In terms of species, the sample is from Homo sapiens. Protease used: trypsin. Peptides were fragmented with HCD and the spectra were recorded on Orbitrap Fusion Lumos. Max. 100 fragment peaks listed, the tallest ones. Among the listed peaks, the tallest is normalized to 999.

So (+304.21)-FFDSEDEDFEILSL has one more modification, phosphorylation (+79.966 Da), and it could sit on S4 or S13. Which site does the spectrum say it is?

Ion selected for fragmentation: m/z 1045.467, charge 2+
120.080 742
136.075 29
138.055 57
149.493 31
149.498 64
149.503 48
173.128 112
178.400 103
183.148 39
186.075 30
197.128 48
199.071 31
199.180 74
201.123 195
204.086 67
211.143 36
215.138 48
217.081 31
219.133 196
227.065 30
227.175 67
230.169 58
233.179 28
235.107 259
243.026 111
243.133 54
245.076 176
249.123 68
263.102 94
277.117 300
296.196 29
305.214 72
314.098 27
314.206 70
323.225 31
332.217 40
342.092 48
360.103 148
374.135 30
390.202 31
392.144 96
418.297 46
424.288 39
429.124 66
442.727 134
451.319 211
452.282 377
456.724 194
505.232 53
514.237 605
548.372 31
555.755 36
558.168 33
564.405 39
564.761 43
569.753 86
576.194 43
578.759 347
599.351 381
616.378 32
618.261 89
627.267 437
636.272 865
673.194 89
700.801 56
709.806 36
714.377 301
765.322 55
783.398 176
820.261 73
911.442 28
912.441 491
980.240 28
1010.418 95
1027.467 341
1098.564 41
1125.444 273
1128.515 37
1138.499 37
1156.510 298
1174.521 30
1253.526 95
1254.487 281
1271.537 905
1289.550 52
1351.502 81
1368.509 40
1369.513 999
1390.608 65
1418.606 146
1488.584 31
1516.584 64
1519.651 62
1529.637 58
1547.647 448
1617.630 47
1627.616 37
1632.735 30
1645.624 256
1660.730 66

b6+ at 1125.444, b7+ at 1254.487 and b8+ at 1369.513 can be explained by S4 but not by S13. (+304.21)-FFDS(+79.97)EDEDFEILSL, modified at S4.

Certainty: confident
Marked peaks: immonium F at 120.080, internal IL-CO at 199.180, y2-H2O+ at 201.123, internal EI-CO at 215.138, internal ED-CO at 217.081, y2+ at 219.133, internal ED-H2O at 227.065, internal IL at 227.175, internal FD-CO at 235.107, internal EI at 243.133, internal ED at 245.076, internal FE-CO at 249.123, internal FD at 263.102, internal FE at 277.117, whole tag at 305.214, y3-H2O+ at 314.206, y3+ at 332.217, internal DED-H2O at 342.092, internal DED at 360.103, internal EDF-H2O at 374.135, internal FEI at 390.202, internal EDF at 392.144, a1+ at 424.288, b1+ at 452.282, internal DFEI at 505.232, b2+ at 599.351, b3+ at 714.377, b4-H3PO4+ at 783.398, b5-H3PO4+ at 912.441, b5+ at 1010.418, b6-H3PO4+ at 1027.467, b6+ at 1125.444, b7-H3PO4+ at 1156.510, b7+ at 1254.487, b8-H3PO4+ at 1271.537, b8-H2O+ at 1351.502, b8+ at 1369.513, b9-H3PO4+ at 1418.606, a9+ at 1488.584, b9+ at 1516.584, b10-H3PO4+ at 1547.647, a10+ at 1617.630, b10-H2O+ at 1627.616, b10+ at 1645.624, b11-H3PO4+ at 1660.730